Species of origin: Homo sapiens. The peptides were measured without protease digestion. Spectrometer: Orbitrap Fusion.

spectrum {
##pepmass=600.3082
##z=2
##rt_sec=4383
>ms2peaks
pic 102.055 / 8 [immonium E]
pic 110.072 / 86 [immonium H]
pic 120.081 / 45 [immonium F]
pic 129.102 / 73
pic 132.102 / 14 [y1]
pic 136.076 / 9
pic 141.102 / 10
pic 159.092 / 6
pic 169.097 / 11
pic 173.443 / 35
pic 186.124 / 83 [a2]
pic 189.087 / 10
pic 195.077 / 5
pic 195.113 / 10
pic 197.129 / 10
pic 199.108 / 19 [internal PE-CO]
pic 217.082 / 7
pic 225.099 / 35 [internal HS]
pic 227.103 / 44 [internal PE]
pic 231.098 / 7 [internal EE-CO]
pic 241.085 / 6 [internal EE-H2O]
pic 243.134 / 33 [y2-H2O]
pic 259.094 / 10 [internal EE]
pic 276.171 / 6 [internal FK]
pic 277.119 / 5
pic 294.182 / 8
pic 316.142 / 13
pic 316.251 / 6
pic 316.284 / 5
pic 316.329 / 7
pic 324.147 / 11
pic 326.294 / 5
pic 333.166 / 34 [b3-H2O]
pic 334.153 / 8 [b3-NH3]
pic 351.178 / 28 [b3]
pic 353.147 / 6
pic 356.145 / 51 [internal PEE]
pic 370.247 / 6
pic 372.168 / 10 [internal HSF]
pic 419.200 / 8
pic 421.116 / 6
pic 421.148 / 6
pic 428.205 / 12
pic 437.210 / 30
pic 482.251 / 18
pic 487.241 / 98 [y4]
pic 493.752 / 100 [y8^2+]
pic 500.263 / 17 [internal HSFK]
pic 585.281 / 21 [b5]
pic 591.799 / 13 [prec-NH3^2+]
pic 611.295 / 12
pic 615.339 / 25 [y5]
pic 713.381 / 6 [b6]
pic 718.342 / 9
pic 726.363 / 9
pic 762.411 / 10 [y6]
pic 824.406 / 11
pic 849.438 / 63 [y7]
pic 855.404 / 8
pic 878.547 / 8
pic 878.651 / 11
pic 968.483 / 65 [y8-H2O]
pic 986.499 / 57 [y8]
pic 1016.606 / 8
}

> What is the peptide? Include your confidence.
#1 NVHSFKPEEL (near certain, 99%)

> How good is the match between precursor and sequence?
From the calculated m/z, 600.3064, an error of +3.0 ppm follows.

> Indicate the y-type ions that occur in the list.
y1, y4, y5, y6, y7 and y8.

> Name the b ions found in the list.
b3, b5 and b6.